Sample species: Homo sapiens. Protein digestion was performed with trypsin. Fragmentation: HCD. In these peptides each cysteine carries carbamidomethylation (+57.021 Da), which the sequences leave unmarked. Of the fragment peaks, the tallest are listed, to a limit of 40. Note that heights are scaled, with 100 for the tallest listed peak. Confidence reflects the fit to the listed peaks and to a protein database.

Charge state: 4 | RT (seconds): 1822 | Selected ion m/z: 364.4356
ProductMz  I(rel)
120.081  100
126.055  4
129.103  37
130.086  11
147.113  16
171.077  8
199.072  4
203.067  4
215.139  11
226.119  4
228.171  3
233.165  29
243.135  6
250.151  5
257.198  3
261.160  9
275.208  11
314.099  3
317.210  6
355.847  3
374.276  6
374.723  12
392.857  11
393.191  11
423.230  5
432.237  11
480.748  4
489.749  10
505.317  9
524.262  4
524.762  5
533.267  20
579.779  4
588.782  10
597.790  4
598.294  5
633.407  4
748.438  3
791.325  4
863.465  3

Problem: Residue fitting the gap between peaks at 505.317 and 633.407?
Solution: Difference 128.090, in line with lysine (K) (residue mass 128.095).

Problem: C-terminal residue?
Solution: Lysine, K.

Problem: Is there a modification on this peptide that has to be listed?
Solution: None.

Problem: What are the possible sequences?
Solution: FLESDDDKMVKK [high, 99%]

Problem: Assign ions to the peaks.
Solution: F immonium = 120.081, y1-18 = 129.103, y1-17 = 130.086, y1 = 147.113, internal SD = 203.067, internal LE-28 = 215.139, internal VK = 228.171, a2 = 233.165, internal LE = 243.135, y6(3+) = 250.151, y2-18 = 257.198, b2 = 261.160, y2 = 275.208, y5(2+) = 317.210, y9(3+) = 355.847, y3 = 374.276, y6(2+) = 374.723, y7-18(2+) = 423.230, y7(2+) = 432.237, y8-18(2+) = 480.748, y8(2+) = 489.749, y4 = 505.317, y9-18(2+) = 524.262, y9-18(2+) iso1 = 524.762, y9(2+) = 533.267, y10-18(2+) = 588.782, y10(2+) = 597.790, y10(2+) iso1 = 598.294, y5 = 633.407, y6 = 748.438, y7 = 863.465

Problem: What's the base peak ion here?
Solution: m/z 120.081 = F immonium; the immonium ion of phenylalanine.

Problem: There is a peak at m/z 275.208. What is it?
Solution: The peak at m/z 275.208 is assigned to y2, which represents the last 2 residues (KK), charge 1+.

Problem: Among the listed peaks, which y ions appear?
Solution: y1, y2, y3, y4, y5, y6, y7, y8, y9 and y10.